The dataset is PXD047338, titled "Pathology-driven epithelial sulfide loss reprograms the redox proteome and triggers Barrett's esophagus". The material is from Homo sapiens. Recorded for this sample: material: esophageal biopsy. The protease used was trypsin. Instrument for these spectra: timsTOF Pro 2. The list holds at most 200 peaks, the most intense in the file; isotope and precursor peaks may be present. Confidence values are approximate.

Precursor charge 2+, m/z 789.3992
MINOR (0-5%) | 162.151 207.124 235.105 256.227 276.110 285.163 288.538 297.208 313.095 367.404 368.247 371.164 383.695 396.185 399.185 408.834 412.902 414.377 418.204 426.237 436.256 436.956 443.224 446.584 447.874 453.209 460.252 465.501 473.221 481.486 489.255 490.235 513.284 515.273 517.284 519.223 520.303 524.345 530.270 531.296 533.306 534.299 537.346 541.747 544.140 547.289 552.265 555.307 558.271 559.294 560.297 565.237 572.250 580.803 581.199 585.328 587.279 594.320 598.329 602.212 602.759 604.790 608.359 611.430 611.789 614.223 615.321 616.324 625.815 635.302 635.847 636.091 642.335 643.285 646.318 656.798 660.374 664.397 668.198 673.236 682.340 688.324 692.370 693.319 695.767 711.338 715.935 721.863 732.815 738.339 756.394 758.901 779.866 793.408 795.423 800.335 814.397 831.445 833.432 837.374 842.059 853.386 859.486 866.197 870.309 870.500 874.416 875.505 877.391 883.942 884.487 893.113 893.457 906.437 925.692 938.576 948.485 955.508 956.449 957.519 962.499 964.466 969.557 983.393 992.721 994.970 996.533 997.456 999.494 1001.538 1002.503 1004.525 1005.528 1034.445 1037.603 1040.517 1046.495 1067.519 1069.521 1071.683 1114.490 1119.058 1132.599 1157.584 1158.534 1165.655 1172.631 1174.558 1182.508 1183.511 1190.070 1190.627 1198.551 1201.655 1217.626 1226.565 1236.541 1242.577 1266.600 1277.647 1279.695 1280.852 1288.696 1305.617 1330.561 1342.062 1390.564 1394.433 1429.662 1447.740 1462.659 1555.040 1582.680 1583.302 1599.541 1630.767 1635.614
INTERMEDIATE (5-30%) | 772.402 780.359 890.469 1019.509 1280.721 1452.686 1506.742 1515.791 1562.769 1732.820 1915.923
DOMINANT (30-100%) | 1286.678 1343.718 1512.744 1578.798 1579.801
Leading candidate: AYGPGIEPTGNM(+15.99)VKK
Estimated confidence: 0.99
Formula: C69H112N18O22S | Share of listed intensity explained: 16% | Bond coverage: 8 of 14 | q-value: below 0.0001 | Protein match: Filamin-A (FLNA, P21333) | Species: Homo sapiens | Neutral mass: 1576.784 Da | Residues whose order the peaks leave open: P4-G5, G10-K15
Peak annotations: 1286.678 is y12+, 1019.509 is y9+, 890.469 is y8+, 1506.742 is y14+, 688.324 is b7+, 1279.695 is y13-CH4SO+, 955.508 is y9-CH4SO+, 692.370 is y6+, 793.408 is y7+, 235.105 is b2+, 371.164 is b4-H2O+, 1132.599 is y10+